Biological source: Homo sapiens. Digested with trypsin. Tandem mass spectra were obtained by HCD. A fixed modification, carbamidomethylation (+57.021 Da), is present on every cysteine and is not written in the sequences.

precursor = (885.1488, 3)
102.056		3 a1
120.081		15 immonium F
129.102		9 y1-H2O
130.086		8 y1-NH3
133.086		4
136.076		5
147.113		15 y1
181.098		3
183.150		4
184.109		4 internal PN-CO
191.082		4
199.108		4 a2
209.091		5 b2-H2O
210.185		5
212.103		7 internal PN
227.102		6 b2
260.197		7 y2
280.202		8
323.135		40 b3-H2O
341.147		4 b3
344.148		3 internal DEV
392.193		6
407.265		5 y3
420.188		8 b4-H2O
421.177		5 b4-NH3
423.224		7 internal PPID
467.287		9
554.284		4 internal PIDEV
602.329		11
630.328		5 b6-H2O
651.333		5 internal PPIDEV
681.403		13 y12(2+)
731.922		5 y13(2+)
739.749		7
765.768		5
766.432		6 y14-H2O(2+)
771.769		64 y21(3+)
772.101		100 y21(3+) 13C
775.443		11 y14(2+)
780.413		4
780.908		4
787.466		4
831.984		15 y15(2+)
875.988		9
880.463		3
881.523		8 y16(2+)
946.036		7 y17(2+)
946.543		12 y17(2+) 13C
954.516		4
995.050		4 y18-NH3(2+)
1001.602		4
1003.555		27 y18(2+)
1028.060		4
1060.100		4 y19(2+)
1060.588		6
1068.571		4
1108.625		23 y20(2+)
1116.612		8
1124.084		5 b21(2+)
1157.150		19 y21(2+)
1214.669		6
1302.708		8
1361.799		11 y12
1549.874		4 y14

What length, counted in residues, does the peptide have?
24 residues.

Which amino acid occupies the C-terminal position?
That is lysine (K).

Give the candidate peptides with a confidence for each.
EPNPPIDEVISTPGVVARFVEFLK [0.99]